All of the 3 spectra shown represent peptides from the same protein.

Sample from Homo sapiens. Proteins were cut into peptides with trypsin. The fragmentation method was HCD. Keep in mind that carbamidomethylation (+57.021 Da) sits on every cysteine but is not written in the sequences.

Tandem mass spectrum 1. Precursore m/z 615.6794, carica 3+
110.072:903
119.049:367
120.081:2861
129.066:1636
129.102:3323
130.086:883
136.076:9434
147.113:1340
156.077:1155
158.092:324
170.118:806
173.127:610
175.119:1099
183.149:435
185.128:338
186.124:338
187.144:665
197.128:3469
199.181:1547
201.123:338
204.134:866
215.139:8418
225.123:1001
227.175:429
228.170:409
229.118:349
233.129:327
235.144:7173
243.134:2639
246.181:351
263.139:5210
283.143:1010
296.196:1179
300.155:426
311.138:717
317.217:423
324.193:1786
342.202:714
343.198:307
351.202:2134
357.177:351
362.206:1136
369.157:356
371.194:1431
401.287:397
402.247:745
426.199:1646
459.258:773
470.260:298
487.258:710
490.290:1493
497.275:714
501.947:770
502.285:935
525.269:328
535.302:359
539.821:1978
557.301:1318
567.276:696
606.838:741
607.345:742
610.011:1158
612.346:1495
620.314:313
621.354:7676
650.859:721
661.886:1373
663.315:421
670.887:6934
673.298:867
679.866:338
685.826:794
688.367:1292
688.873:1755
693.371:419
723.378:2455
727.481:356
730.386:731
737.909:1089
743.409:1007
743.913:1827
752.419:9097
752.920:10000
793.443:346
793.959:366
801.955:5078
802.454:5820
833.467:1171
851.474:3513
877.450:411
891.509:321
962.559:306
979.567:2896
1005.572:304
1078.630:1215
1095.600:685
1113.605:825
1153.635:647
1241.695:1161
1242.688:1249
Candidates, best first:
* EIVYVYVKKRSEFGK [high]
Labelled peaks:
- 120.08: immonium F
- 129.10: y(1)-H2O
- 130.09: y(1)-NH3
- 136.08: immonium Y
- 147.11: y(1)
- 186.12: y(2)-H2O
- 204.13: y(2)
- 215.14: a(2)
- 225.12: b(2)-H2O
- 228.17: int. VK
- 235.14: int. VY-CO
- 243.13: b(2)
- 263.14: int. VY
- 324.19: b(3)-H2O
- 342.20: b(3)
- 351.20: y(3)
- 362.21: int. VYV
- 426.20: int. YVY
- 487.26: b(4)-H2O
- 490.29: y(8)++
- 501.95: y(12)+++
- 502.29: y(12)+++ isotope
- 525.27: int. VYVY
- 539.82: y(9)++
- 567.28: y(5)
- 612.35: y(10)-H2O++
- 621.35: y(10)++
- 661.89: y(11)-H2O++
- 670.89: y(11)++
- 723.38: y(6)
- 743.41: y(12)-H2O++
- 743.91: y(12)-NH3++
- 752.42: y(12)++
- 752.92: y(12)++ isotope
- 793.44: y(13)-NH3++
- 801.96: y(13)++
- 802.45: y(13)++ isotope
- 833.47: y(7)-H2O
- 851.47: y(7)
- 979.57: y(8)
- 1078.63: y(9)
- 1241.70: y(10)
- 1242.69: y(10) isotope

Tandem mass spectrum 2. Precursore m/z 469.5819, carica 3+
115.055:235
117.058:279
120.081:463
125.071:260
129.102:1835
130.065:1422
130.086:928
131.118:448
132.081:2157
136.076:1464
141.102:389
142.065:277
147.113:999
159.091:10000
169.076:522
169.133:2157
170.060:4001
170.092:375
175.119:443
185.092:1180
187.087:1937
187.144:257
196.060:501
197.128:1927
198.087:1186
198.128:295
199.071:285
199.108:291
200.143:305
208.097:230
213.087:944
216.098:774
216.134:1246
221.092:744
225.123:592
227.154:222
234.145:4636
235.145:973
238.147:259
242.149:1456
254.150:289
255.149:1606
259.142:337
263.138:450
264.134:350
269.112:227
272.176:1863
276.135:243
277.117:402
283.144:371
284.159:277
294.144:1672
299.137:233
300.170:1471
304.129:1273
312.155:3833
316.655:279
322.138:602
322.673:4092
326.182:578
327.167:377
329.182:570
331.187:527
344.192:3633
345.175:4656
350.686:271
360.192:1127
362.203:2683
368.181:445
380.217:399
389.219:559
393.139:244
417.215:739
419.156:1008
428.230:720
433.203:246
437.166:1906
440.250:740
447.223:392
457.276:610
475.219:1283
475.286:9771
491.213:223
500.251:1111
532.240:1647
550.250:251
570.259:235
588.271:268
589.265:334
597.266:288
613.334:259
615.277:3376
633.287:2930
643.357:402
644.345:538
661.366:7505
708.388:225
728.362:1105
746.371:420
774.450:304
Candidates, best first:
* DPVYGTIWLQSK [high]
Labelled peaks:
- 129.10: y(1)-H2O
- 130.09: y(1)-NH3
- 136.08: immonium Y
- 147.11: y(1)
- 159.09: immonium W
- 169.13: int. PV-CO
- 185.09: a(2)
- 197.13: int. PV
- 198.09: int. QS-H2O
- 213.09: b(2)
- 216.10: int. QS
- 216.13: y(2)-H2O
- 221.09: int. YG
- 234.15: y(2)
- 235.15: int. VY-CO
- 238.15: y(4)++
- 242.15: int. LQ
- 263.14: int. VY
- 272.18: int. IW-CO
- 284.16: a(3)
- 294.14: b(3)-H2O
- 300.17: int. IW
- 304.13: int. YGT-H2O
- 312.16: b(3)
- 322.14: int. YGT
- 322.67: y(5)-NH3++
- 329.18: int. LQS
- 331.19: y(5)++
- 344.19: y(3)-H2O
- 345.18: y(3)-NH3
- 360.19: int. PVY
- 362.20: y(3)
- 417.22: int. PVYG
- 428.23: int. WLQ
- 447.22: a(4)
- 457.28: y(4)-H2O
- 475.22: b(4)
- 475.29: y(4)
- 532.24: b(5)
- 615.28: b(6)-H2O
- 633.29: b(6)
- 643.36: y(5)-H2O
- 644.35: y(5)-NH3
- 661.37: y(5)
- 728.36: b(7)-H2O
- 746.37: b(7)
- 774.45: y(6)

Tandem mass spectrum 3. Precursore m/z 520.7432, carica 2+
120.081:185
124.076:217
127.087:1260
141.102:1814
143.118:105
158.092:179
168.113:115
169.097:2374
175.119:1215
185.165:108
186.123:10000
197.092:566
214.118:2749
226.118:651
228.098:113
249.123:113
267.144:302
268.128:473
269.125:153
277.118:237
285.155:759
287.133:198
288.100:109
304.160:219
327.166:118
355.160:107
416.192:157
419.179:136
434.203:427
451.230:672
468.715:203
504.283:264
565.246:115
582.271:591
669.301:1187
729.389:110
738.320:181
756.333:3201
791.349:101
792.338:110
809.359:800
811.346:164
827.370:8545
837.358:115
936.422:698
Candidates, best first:
* NVASSMFER [high]
Labelled peaks:
- 120.08: immonium F
- 158.09: y(1)-NH3
- 175.12: y(1)
- 186.12: a(2)
- 197.09: b(2)-NH3
- 214.12: b(2)
- 249.12: int. FE-CO
- 267.14: b(3)-H2O
- 268.13: b(3)-NH3
- 277.12: int. FE
- 285.16: b(3)
- 287.13: y(2)-NH3
- 304.16: y(2)
- 355.16: b(4)-NH3
- 434.20: y(3)-NH3
- 451.23: y(3)
- 565.25: y(4)-NH3
- 582.27: y(4)
- 669.30: y(5)
- 738.32: y(6)-H2O
- 756.33: y(6)
- 809.36: y(7)-H2O
- 827.37: y(7)

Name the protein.
Dynein axonemal intermediate chain 2 (DNAI2, Q9GZS0).

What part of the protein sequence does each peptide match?
EIVYVYVKKRSEFGK (2-16), DPVYGTIWLQSK (264-275), NVASSMFER (494-502).

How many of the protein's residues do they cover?
6% of the sequence (36 out of 605 residues).